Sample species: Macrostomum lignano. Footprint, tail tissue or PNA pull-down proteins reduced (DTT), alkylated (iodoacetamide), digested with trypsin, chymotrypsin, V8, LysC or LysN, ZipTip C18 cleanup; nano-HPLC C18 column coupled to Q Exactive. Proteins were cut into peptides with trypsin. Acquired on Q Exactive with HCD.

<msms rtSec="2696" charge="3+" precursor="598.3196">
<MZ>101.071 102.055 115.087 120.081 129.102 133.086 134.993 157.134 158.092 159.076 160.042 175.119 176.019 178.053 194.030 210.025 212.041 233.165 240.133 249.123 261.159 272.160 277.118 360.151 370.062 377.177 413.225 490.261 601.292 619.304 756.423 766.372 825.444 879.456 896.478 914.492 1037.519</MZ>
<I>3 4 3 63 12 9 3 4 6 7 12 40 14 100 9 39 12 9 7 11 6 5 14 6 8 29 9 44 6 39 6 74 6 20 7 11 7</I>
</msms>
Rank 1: QKLDSLASALFEISDR, probable
Elemental formula: C78H129N21O27 | Error: +0.2 ppm | Intensity explained: 66% | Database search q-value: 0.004 | Neutral mass: 1791.937 Da | Residues whose order the peaks leave open: Q1-A7, S8-A9, S14-D15
Fragment annotation:
101.071  a1
102.055  immonium E
120.081  b2-H2O²⁺
158.092  y1-NH3
159.076  internal-AS
175.119  y1
233.165  internal-LF-CO
240.133  b2-NH3
249.123  internal-FE-CO
261.159  internal-LF
272.160  internal-SLA
277.118  internal-FE
360.151  y3-NH3
377.177  y3
413.225  b8-H2O²⁺
490.261  y4
601.292  y5-H2O
619.304  y5
756.423  b7
766.372  y6
825.444  b8-H2O
879.456  y7
896.478  b9-H2O
914.492  b9
1037.519  y9